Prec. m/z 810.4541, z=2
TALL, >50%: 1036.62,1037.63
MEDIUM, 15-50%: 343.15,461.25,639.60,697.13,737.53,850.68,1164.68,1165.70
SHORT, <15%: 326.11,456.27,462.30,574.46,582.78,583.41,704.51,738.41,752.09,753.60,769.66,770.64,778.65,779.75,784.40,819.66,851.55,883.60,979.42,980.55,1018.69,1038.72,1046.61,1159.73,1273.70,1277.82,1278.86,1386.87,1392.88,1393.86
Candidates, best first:
1. NLDLKGELYIGGLSK: high, 99%
Mods: none
Chemical formula: C73H122N18O23
Monoisotopic mass: 1618.8930 Da
Precursor error: +0.4 ppm
Cleavages seen: 11 of 14
Precursor neutral mass: 1618.894 Da
Order taken from the database: N1-L2, S14-K15
Assignments: 326.11 [b_3-NH3+]; 343.15 [b_3+]; 456.27 [b_4+]; 461.25 [y_5+]; 462.30 [y_5+ iso1]; 574.46 [y_6+]; 582.78 [y_11++]; 639.60 [y_12++]; 697.13 [y_13++]; 737.53 [y_7+]; 738.41 [y_7+ iso1]; 770.64 [b_7+]; 850.68 [y_8+]; 851.55 [y_8+ iso1]; 883.60 [b_8+]; 979.42 [y_9+]; 980.55 [y_9+ iso1]; 1036.62 [y_10+]; 1037.63 [y_10+ iso1]; 1046.61 [b_9+]; 1159.73 [b_10+]; 1164.68 [y_11+]; 1165.70 [y_11+ iso1]; 1273.70 [b_12+]; 1277.82 [y_12+]; 1278.86 [y_12+ iso1]; 1386.87 [b_13+]; 1392.88 [y_13+]

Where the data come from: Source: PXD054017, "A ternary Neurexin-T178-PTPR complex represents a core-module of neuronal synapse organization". Organisms in this study: Mus musculus and Rattus norvegicus. The sample: material: brain membrane fraction; treatment: affinity purification with anti-NXPH3; method: Orbitrap Elite, CID top10. Cleavage enzyme: trypsin. Spectra were acquired by CID fragmentation. Fragment masses are of low resolution, good to about 0.5 m/z.